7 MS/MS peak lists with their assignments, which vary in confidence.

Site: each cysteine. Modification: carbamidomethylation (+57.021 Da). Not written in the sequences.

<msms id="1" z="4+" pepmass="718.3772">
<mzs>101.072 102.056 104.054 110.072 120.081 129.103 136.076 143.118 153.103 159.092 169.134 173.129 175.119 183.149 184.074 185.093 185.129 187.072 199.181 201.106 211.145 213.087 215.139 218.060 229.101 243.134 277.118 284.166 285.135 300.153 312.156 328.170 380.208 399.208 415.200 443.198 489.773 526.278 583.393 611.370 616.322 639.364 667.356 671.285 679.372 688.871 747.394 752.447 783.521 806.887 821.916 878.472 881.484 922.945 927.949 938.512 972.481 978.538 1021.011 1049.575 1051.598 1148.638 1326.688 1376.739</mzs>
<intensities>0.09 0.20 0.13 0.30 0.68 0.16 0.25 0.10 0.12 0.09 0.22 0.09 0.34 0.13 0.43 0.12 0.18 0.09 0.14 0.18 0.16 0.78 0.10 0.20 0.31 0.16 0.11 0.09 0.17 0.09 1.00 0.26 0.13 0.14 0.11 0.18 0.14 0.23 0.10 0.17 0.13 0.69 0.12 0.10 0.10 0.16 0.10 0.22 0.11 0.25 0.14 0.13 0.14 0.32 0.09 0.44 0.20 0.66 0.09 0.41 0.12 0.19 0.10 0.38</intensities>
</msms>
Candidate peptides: {"HFLAGILEGLPDVMPMVAPTINSYKR via the M+1 peak": "99%"}
Modifications: none
Molecular formula: C131H209N33O35S2
Share of listed intensity explained: 72%
Backbone bonds with an ion: 13 of 25
Identified fragments: E immonium 102.056, M immonium 104.054, H immonium 110.072, F immonium 120.081, Y immonium 136.076, y1 175.119, internal LP-CO 183.149, internal PD-CO 185.093, internal LA 185.129, internal EG 187.072, internal MP-CO 201.106, internal LP 211.145, internal PD 213.087, internal TI 215.139, internal MP 229.101, internal LE 243.134, b2 285.135, internal PDV 312.156, internal VMP 328.170, b3-H2O 380.208, internal PMVA 399.208, internal PDVM 443.198, y8²⁺ 489.773, b5 526.278, a6 611.370, b6 639.364, y5 667.356, y12²⁺ 688.871, b14²⁺ 747.394, b7 752.447, b8 881.484, b9 938.512, y8 978.538, y9 1049.575, b10 1051.598, b11 1148.638, y12 1376.739

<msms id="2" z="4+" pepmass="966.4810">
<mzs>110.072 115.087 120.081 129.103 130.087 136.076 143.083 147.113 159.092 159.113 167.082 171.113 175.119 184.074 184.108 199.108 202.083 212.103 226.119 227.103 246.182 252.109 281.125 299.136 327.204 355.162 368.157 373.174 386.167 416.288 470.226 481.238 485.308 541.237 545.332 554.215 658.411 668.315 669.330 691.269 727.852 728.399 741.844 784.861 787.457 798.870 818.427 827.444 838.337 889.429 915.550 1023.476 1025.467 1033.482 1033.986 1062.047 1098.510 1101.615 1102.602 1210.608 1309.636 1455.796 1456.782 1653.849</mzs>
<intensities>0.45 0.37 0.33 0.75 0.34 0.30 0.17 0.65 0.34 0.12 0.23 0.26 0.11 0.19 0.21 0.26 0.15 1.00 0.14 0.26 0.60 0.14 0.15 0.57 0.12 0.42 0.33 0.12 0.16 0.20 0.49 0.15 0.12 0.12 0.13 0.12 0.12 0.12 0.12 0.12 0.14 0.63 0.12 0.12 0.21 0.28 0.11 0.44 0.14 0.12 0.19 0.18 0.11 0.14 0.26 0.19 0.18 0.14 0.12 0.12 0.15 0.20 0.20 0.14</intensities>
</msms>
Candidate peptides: {"AAPN[Deamidated]SSIFLFHACAHNPTGVDPTPEQWKEIEAVVK via the M+1 peak": "40%", "AAPNSSIFLFHACAHNPTGVDPTPEQWKEIEAVVK via the M+2 peak": "35%", "AAPNSSIFLFHACAHN[Deamidated]PTGVDPTPEQWKEIEAVVK via the M+1 peak": "15%"}
Deamidation and a 13C precursor both add about 1 Da.
Identified fragments, assuming the first: H immonium 110.072, a2 115.087, F immonium 120.081, y1-H2O 129.103, y1-NH3 130.087, b2 143.083, y1 147.113, W immonium 159.092, y2 246.182, b4 355.162, internal TGVD 373.174, y4 416.288, internal PTGVD 470.226, y5 545.332, y6 658.411, y12²⁺ 728.399, y7 787.457, y14-H2O²⁺ 818.427, y14²⁺ 827.444, y8 915.550, y19²⁺ 1062.047, y9 1101.615, y12 1455.796

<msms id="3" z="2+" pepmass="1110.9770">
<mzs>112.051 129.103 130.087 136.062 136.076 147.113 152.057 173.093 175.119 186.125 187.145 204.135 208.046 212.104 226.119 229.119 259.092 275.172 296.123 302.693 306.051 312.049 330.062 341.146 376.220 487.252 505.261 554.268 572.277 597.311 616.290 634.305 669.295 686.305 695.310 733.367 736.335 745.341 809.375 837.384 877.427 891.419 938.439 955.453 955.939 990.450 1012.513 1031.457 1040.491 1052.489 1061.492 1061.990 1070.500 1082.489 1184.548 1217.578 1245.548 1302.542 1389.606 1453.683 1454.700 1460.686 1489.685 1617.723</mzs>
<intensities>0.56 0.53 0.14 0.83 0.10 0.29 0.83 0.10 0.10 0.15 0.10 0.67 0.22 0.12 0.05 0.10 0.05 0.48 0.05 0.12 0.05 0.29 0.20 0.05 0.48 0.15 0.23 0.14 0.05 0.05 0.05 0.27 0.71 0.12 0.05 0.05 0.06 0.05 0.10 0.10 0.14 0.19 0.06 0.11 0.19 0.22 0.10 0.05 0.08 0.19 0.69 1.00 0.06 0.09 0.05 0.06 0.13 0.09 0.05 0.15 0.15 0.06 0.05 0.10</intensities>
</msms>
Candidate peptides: {"AAS[Phospho]EGRDPATSGYGSVEETAGK via the M+1 peak": "99%"}
Modifications: phosphorylation on S3
Molecular formula: C87H139N26O40P
Share of listed intensity explained: 63%
Backbone bonds with an ion: 13 of 21
Identified fragments: y1-H2O 129.103, y1-NH3 130.087, Y immonium 136.076, y1 147.113, internal AT 173.093, y2-H2O 186.125, y2 204.135, b3-H3PO4 212.104, internal VE 229.119, internal EE 259.092, y3 275.172, b4-H3PO4 341.146, y4 376.220, y5-H2O 487.252, y5 505.261, b6-H3PO4 554.268, y6-H2O 616.290, y6 634.305, b7-H3PO4 669.295, b15-H3PO4²⁺ 695.310, y7 733.367, b9-H3PO4 837.384, y9 877.427, y18²⁺ 891.419, b10-H3PO4 938.439, y19²⁺ 955.939, y20-H3PO4²⁺ 990.450, y10 1040.491, precursor-H3PO4²⁺ 1061.492, precursor-H3PO4²⁺ M+1 1061.990, b12-H3PO4 1082.489, y12 1184.548, b13-H3PO4 1245.548, b15-H3PO4 1389.606, y15 1453.683, b17-H3PO4 1617.723

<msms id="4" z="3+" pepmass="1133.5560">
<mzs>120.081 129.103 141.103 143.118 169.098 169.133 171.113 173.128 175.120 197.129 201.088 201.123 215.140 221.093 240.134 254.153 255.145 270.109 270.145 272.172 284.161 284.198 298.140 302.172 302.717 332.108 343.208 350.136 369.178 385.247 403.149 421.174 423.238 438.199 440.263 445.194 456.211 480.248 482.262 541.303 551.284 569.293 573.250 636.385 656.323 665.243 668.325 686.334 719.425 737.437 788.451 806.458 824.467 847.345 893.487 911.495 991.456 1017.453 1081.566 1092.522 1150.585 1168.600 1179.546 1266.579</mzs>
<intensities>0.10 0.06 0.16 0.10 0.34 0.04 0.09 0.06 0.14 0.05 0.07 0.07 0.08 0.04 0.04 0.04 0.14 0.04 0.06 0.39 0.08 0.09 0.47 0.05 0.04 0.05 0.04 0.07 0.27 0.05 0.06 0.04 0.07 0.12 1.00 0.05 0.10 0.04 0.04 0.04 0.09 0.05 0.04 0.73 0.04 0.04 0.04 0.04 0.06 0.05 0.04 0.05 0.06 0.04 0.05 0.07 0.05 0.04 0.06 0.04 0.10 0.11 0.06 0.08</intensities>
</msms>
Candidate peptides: {"GIITDDAFDSITSLLPAEASLSSTS[Phospho]STPVPAPR via the M+2 peak": "50%", "GIITDDAFDSITSLLPAEASLSST[Phospho]SSTPVPAPR via the M+2 peak": "20%", "GIITDDAFDSITSLLPAEASLSSTSS[Phospho]TPVPAPR via the M+2 peak": "5%", "GIITDDAFDSITSLLPAEASLSSTSST[Phospho]PVPAPR via the M+2 peak": "5%"}
Same sequence; the site is what is uncertain.
Identified fragments, assuming the first: F immonium 120.081, internal PA-CO 141.103, a2 143.118, internal PA 169.098, internal PV-CO 169.133, b2 171.113, internal SI-CO 173.128, y1 175.120, internal PV 197.129, internal AE 201.088, internal SI 201.123, internal IT 215.140, y2-NH3 255.145, y2 272.172, internal SIT-H2O 284.161, b3 284.198, internal PAE 298.140, internal SIT 302.172, internal TDD 332.108, y3 343.208, internal FDS 350.136, internal PAEA 369.178, b4 385.247, internal TDDA 403.149, internal AFDS 421.174, y4-NH3 423.238, y4 440.263, internal ITDD 445.194, internal PAEAS 456.211, b5-H2O 482.262, internal PAEASL 569.293, y6 636.385, b7-H2O 668.325, b7 686.334, y7-H2O 719.425, y7 737.437, y8-H2O 806.458, y8 824.467, y9-H3PO4 893.487, y9 991.456, b10-H2O 1017.453, y11-H3PO4 1081.566, y10 1092.522, y12-H3PO4 1168.600, y11 1179.546, y12 1266.579

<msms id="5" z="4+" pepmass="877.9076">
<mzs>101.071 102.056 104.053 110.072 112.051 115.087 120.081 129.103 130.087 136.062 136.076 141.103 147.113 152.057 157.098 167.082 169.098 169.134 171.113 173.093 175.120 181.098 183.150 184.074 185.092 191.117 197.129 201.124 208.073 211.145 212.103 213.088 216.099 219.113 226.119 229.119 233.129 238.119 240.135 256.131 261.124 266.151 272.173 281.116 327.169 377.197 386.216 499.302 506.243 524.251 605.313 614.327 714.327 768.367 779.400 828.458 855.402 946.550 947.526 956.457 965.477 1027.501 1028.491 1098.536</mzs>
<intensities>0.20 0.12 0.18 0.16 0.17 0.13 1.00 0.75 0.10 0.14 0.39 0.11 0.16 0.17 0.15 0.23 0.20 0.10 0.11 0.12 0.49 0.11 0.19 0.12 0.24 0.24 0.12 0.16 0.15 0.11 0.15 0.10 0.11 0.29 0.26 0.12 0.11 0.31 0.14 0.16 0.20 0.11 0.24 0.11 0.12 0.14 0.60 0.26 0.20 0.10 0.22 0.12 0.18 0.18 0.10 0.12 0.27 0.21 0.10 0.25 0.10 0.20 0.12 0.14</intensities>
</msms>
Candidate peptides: {"FAEPSAAADKRPPPISMQS[Phospho]PPASNSYDDIPNR via the M+2 peak": "20%", "FAEPSAAADKRPPPISMQSPPASNS[Phospho]YDDIPNR via the M+2 peak": "15%", "FAEPSAAADKRPPPISMQSPPAS[Phospho]NSYDDIPNR via the M+2 peak": "10%", "FAEPSAAADKRPPPISMQSPPASNSY[Phospho]DDIPNR via the M+2 peak": "5%"}
Same sequence; the site is what is uncertain.
Identified fragments, assuming the first: Q immonium 101.071, E immonium 102.056, M immonium 104.053, F immonium 120.081, Y immonium 136.076, y1 175.120, a2 191.117, b2 219.113, internal PSA-H2O 238.119, internal PSA 256.131, internal PPA 266.151, internal PSAA 327.169, y3 386.216, y4 499.302, y5 614.327, y13-H2O²⁺ 714.327

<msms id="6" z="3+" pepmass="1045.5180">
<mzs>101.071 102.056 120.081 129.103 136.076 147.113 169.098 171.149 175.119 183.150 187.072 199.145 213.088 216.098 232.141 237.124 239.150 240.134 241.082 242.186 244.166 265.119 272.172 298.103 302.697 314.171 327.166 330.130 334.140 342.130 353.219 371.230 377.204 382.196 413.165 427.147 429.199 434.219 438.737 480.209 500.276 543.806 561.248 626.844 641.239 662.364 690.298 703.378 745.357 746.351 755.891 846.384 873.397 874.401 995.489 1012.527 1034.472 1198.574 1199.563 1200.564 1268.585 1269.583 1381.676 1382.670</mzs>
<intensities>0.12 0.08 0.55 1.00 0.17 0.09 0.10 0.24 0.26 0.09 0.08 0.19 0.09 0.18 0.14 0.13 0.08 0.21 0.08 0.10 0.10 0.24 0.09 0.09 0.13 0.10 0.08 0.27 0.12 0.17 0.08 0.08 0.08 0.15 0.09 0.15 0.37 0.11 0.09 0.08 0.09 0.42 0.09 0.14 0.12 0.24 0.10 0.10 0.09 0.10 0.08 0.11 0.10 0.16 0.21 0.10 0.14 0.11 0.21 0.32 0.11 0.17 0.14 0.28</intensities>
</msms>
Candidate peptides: {"KLETGLEEDQVIIEDAPS[Phospho]PIIGSSNSRR via the M+1 peak": "90%"}
Modifications: phosphorylation on S18
Molecular formula: C129H218N37O51P
Share of listed intensity explained: 19%
Backbone bonds with an ion: 6 of 27
Identified fragments: Q immonium 101.071, E immonium 102.056, y1 175.119, b2 242.186, b3-H2O 353.219, b3 371.230, y7²⁺ 382.196, y8²⁺ 438.737, y10²⁺ 543.806, y12-H3PO4²⁺ 626.844, y13-H3PO4²⁺ 662.364, y7-NH3 746.351, precursor-H3PO4³⁺ 1012.527

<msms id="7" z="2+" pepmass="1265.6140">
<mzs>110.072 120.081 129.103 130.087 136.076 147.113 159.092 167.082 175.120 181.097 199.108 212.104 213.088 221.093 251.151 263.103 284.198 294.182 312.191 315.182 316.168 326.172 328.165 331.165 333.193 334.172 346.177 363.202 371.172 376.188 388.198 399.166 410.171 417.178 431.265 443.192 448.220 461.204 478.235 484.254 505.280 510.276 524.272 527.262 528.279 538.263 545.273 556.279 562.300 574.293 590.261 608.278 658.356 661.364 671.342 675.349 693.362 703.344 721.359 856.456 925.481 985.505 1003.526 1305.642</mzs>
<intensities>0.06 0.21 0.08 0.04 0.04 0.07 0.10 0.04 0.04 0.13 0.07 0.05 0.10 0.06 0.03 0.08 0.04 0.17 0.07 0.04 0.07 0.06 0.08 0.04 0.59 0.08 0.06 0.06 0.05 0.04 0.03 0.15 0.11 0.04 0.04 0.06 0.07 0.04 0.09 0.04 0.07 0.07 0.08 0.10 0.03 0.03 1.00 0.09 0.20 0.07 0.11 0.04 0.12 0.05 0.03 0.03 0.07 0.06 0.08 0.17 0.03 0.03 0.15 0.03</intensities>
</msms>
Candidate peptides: {"YGIICM[Oxidation]EDLIHEIYTVGPNFK via the M+2 peak": "90%"}
Modifications: oxidation on M6
Molecular formula: C115H174N26O34S2
Share of listed intensity explained: 36%
Backbone bonds with an ion: 7 of 20
Identified fragments: H immonium 110.072, F immonium 120.081, y1-H2O 129.103, y1-NH3 130.087, Y immonium 136.076, y1 147.113, b2 221.093, internal GII 284.198, y2 294.182, b3-H2O 316.168, y4 505.280, y5-NH3 545.273, y5 562.300, y6 661.364, y8 925.481

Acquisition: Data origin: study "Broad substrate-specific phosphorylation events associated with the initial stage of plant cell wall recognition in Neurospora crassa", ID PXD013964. Biological source: Neurospora crassa. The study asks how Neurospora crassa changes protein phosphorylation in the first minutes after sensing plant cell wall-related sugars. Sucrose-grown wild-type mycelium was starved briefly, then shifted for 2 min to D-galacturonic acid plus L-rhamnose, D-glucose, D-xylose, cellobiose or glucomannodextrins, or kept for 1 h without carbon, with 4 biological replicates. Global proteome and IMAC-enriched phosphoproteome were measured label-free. Enzymatic digestion was performed using trypsin. Instrument = Q Exactive.